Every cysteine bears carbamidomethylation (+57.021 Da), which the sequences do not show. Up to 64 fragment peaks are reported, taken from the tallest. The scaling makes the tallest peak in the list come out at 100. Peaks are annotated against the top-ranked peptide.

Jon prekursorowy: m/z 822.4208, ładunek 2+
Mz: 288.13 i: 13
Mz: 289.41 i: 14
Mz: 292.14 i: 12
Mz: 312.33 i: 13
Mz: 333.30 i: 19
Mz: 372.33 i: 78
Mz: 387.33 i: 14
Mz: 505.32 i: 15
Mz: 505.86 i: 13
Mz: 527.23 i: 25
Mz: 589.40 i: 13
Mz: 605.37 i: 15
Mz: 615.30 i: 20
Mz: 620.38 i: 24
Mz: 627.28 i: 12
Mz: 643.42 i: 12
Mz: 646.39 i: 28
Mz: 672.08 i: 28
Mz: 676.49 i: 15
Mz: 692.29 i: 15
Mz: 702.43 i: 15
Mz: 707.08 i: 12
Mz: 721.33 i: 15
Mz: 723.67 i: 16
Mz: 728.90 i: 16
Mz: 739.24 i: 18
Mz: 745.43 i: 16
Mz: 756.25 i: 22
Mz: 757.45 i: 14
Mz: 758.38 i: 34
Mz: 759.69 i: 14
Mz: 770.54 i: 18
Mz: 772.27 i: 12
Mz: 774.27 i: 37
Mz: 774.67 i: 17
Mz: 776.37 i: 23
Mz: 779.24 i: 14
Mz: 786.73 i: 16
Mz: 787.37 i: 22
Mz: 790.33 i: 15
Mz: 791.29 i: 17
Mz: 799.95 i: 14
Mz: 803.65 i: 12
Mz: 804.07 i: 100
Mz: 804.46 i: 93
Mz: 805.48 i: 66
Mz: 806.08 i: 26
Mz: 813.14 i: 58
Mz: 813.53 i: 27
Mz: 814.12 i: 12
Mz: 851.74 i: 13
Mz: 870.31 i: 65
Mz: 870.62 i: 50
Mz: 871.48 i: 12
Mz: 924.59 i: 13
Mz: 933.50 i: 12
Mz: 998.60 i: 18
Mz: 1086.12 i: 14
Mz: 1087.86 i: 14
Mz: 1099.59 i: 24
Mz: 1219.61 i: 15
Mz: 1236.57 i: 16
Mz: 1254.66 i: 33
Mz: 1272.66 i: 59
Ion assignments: a3 at 288.13, y3 at 372.33, y8^2 at 387.33, b5-H2O at 527.23, y6 at 615.30, b6 at 646.39, y7 at 702.43, b7 at 774.27, precursor-H2O^2 at 813.14, y9 at 870.31, b9-H2O at 924.59, y10 at 998.60, y11 at 1099.59, b13-H2O at 1254.66, b13 at 1272.66
Putative peptide: MAITQTQPASGSVPQK [99%]
Explained intensity: 32%
Bonds covered: 7 of 15
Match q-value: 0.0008
Order not shown by the fragments: M1-Q5, G11-V13, P14-K16

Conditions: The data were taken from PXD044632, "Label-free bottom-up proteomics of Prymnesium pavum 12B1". Material from Prymnesium parvum was analysed. Recorded for this sample: strain: 12B1; material: lyophilized cell pellet; extract: tryptic peptides (urea/SDS lysate). Digestion was done with trypsin. Fragment spectra were generated by CID and measured on Orbitrap Fusion. Fragments were measured at unit resolution, so match them within 0.5 m/z.